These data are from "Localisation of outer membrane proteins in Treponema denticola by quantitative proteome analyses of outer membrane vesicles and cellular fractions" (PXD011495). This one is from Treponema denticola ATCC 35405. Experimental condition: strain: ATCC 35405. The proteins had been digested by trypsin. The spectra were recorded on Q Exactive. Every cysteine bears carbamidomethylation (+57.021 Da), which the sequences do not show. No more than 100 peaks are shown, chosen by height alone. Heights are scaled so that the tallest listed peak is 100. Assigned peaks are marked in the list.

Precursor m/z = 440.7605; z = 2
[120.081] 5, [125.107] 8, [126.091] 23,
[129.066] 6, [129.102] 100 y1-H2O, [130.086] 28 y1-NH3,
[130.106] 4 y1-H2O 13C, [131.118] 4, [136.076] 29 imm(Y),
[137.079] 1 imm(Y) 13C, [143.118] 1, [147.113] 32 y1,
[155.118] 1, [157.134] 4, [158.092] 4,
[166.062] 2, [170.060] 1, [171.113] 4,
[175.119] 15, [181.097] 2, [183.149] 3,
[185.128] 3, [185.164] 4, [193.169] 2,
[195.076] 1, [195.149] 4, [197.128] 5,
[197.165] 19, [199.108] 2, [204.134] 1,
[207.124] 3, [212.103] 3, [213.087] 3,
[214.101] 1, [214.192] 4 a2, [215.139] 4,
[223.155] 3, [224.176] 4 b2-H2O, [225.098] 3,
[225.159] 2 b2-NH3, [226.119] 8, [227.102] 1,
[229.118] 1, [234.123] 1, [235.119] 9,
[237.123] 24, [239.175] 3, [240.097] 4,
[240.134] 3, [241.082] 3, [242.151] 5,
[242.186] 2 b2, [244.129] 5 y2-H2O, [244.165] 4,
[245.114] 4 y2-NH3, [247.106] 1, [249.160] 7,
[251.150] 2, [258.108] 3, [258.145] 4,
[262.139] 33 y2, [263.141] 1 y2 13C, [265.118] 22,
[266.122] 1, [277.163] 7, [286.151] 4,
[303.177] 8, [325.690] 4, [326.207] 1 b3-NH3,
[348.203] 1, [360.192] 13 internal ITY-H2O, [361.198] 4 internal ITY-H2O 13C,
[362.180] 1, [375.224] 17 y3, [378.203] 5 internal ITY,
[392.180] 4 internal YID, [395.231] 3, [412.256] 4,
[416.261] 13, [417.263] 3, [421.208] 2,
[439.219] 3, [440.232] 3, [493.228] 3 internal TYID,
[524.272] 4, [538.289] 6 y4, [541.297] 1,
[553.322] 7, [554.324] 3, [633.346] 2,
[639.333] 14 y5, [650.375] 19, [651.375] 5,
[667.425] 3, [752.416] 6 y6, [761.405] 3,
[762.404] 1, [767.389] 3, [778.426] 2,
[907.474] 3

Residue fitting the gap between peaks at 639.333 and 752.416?
The interval measures 113.083 and matches leucine or isoleucine (L/I), residue mass 113.084.

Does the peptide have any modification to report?
Modifications to report: none.

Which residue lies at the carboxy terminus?
Lysine (K).

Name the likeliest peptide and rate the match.
KITYIDK
How sure: confident, 99%
Also possible: none found

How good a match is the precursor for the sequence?
Theoretical m/z = 440.7606, thus error = -0.1 ppm.

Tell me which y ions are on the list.
y1, y2, y3, y4, y5 and y6.

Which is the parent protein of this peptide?
Uncharacterized protein TP-0789 domain-containing protein (TDE_2703, Q73J73), residues 178 to 184.

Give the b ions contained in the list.
b2.